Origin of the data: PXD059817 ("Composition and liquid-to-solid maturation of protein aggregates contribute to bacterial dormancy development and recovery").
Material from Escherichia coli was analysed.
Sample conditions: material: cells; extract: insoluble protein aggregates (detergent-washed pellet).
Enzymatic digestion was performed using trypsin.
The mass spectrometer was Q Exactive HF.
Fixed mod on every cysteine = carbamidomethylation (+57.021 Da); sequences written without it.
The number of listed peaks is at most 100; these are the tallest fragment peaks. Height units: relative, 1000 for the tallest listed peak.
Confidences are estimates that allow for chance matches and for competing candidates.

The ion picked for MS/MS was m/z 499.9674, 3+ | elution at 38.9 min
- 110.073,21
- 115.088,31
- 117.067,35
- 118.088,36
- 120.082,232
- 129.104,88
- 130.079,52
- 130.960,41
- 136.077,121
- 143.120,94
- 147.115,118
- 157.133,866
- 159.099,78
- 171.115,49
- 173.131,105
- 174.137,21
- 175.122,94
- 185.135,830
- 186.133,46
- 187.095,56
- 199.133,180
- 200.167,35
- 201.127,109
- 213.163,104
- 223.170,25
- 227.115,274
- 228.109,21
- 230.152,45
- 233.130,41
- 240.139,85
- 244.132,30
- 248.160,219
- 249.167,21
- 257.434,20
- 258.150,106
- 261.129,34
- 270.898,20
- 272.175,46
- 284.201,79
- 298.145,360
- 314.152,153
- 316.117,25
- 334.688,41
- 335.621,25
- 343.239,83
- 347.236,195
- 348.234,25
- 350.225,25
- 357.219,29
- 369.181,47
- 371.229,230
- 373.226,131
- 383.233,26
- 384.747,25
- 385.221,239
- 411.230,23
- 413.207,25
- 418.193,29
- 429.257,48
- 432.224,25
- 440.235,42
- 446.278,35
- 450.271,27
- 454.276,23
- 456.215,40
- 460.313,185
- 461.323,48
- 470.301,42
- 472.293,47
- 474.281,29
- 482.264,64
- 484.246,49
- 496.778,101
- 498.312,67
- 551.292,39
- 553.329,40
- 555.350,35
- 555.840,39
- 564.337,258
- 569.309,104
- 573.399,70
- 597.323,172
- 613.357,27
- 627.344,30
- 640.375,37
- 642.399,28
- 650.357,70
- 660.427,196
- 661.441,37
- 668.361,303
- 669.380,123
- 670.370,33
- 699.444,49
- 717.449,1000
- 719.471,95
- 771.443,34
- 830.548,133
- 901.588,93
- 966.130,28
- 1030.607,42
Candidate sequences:
#1 ALVSPEAIGSLIVTK (confident)
Mods: none; Molecular formula: C68H120N16O21; Share of listed intensity explained: 43%; Bond coverage: 12 of 14; Source protein: Uncharacterized lipoprotein YedD (yedD, P31063); Species: Escherichia coli; Measured neutral mass: 1496.880 Da; Order not shown by the fragments: A1-V3
Fragment matches:
  147.115 y1
  157.133 a2
  230.152 y2-H2O
  248.160 y2
  284.201 b3
  347.236 y3
  350.225 y7-H2O^2
  371.229 b4
  450.271 b5-H2O
  460.313 y4
  564.337 y11^2
  573.399 y5
  597.323 b6
  650.357 b7-H2O
  660.427 y6
  668.361 b7
  699.444 y7-H2O
  717.449 y7
  830.548 y8
  901.588 y9
  1030.607 y10